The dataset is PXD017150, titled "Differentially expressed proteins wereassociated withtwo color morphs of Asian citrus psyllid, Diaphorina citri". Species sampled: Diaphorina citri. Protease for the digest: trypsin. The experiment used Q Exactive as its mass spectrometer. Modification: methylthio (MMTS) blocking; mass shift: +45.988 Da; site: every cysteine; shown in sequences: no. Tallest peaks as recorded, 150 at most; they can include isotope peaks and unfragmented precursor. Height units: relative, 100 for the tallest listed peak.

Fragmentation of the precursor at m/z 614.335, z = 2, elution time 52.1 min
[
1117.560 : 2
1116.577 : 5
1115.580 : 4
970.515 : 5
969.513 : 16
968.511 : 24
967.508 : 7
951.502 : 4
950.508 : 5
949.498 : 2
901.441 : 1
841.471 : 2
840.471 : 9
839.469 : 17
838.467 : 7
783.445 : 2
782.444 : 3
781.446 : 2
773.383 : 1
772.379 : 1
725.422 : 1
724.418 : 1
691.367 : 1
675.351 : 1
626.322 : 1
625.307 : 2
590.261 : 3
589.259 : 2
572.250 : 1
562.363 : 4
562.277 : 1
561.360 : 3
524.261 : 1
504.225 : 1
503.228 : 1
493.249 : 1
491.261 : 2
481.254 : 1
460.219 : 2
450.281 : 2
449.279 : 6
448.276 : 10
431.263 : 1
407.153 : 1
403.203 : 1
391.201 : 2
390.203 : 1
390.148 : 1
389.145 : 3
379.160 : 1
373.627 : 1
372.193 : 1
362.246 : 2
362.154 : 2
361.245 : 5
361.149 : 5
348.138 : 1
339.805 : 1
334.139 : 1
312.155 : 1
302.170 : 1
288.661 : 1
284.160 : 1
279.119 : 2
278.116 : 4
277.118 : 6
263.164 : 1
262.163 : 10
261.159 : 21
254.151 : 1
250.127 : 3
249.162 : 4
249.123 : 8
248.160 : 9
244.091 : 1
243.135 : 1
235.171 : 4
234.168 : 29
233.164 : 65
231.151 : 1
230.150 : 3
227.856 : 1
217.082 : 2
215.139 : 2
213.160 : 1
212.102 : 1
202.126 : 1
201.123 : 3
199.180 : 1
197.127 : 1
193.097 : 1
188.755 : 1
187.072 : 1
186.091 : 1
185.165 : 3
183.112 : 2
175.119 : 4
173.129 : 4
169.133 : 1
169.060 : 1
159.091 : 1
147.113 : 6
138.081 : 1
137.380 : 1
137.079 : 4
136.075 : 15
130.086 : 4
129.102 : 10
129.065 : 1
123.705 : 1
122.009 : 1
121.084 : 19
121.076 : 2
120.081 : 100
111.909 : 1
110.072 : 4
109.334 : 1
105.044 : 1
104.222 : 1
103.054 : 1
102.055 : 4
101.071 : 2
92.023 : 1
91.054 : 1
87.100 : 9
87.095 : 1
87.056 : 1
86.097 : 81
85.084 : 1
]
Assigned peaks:
86.097 imm(L/I)
87.100 imm(L/I) iso1
102.055 imm(E)
120.081 imm(F)
121.084 imm(F) iso1
129.102 y1-H2O
130.086 y1-NH3
136.075 imm(Y)
137.079 imm(Y) iso1
138.081 imm(Y) iso2
147.113 y1
169.060 internal EG-H2O
173.129 internal LS-CO
183.112 internal LS-H2O
187.072 internal EG
197.127 internal LT-H2O
201.123 internal LS
202.126 internal LS iso1
215.139 internal LT
230.150 y2-H2O
231.151 y2-H2O iso1
233.164 a2
244.091 internal EGG
248.160 y2
249.123 internal FE-CO
261.159 b2
277.118 internal FE
284.160 internal SLT-H2O
302.170 internal SLT
334.139 internal FEG
361.245 y3
362.246 y3 iso1
372.193 b3-H2O
390.203 b3
407.153 internal EGGY
448.276 y4
449.279 y4 iso1
450.281 y4 iso2
561.360 y5
724.418 y6
781.446 y7
838.467 y8
949.498 y9-H2O
967.508 y9
Candidates:
1) LFEGGYLSLTK	firm, 99%
Modifications: none | Theoretical neutral mass: 1226.6547 Da | Matched intensity: 64% | Bond coverage: 9 of 10 | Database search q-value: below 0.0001 | Order taken from the database: L1-F2